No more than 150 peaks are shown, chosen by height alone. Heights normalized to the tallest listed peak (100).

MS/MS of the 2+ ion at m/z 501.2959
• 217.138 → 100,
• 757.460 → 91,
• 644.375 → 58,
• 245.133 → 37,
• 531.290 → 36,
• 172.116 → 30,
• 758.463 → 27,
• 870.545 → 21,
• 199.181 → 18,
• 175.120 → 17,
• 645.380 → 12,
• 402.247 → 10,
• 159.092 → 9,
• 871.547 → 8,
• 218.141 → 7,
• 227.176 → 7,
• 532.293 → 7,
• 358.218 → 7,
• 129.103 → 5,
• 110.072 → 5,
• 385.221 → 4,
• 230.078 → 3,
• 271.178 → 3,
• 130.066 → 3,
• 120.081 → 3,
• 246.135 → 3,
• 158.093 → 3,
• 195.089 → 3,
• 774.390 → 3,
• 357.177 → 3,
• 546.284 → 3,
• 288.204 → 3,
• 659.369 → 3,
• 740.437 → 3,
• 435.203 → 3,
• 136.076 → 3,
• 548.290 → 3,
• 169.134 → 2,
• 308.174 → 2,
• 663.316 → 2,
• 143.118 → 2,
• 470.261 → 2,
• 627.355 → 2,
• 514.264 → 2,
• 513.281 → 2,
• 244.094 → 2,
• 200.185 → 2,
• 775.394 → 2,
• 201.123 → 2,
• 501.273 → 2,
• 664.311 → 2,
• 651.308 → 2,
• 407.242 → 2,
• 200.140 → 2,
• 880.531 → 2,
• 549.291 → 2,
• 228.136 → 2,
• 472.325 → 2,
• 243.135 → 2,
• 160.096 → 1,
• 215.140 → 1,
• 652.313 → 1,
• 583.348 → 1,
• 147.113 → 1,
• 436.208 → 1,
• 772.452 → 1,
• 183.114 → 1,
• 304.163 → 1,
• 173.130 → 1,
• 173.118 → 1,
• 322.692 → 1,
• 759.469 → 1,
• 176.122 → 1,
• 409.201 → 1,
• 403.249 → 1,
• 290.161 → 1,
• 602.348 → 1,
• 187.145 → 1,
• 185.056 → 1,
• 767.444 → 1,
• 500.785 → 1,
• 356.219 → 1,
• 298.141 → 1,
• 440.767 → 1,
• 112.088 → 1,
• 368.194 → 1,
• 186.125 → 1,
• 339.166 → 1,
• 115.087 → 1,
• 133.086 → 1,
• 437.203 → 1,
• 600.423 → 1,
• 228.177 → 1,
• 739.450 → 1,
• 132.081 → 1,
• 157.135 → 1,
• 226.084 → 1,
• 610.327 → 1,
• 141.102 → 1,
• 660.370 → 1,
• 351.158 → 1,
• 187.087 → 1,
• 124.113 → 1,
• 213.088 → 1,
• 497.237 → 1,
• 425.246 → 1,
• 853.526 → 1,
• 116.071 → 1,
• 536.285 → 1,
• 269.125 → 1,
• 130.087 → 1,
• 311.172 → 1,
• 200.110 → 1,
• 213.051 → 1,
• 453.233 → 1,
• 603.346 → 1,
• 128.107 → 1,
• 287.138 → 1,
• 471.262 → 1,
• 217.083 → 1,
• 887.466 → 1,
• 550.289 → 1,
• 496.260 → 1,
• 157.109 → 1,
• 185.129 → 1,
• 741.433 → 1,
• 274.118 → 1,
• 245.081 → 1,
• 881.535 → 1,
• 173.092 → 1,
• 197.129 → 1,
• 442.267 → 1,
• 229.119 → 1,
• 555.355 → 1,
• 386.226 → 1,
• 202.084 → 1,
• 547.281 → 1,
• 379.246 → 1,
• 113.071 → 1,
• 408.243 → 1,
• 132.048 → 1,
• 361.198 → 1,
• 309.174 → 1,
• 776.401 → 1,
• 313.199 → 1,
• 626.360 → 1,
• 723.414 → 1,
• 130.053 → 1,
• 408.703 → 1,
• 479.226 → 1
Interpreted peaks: imm(R-NH3) = 112.088, y1-H2O = 157.109, y1-NH3 = 158.093, y1 = 175.120, y1 iso1 = 176.122, internal LL-CO = 199.181, internal NL-CO = 200.140, internal LL-CO iso1 = 200.185, internal IE-CO = 215.140, a2 = 217.138, a2 iso1 = 218.141, internal EN-H2O = 226.084, internal LL = 227.176, internal NL = 228.136, internal LL iso1 = 228.177, internal IE = 243.135, internal EN = 244.094, b2 = 245.133, b2 iso1 = 246.135, y2-NH3 = 271.178, y2 = 288.204, y5++ = 322.692, internal IEN-H2O = 339.166, internal LIE = 356.219, internal IEN = 357.177, b3 = 358.218, y3-NH3 = 385.221, y3-NH3 iso1 = 386.226, y3 = 402.247, y3 iso1 = 403.249, internal LIEN = 470.261, internal LIEN iso1 = 471.262, y4-H2O = 513.281, y4-NH3 = 514.264, y4 = 531.290, y4 iso1 = 532.293, y5-H2O = 626.360, y5 = 644.375, y5 iso1 = 645.380, y6-H2O = 739.450, y6-NH3 = 740.437, y6 = 757.460, y6 iso1 = 758.463, y6 iso2 = 759.469, y7-NH3 = 853.526, y7 = 870.545, y7 iso1 = 871.547
Peptide call: MLLIENLR - 99%
Chemical formula: C44H80N12O12S | Theoretical neutral mass: 1000.5739 Da | Explained intensity: 76% | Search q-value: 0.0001 | Protein match: Integrin beta-4 (ITGB4, P16144) | Species: Homo sapiens | Stretches of unproven order: none

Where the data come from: The biological source of the sample is Homo sapiens. Digested with trypsin. For these measurements the instrument was Q Exactive HF.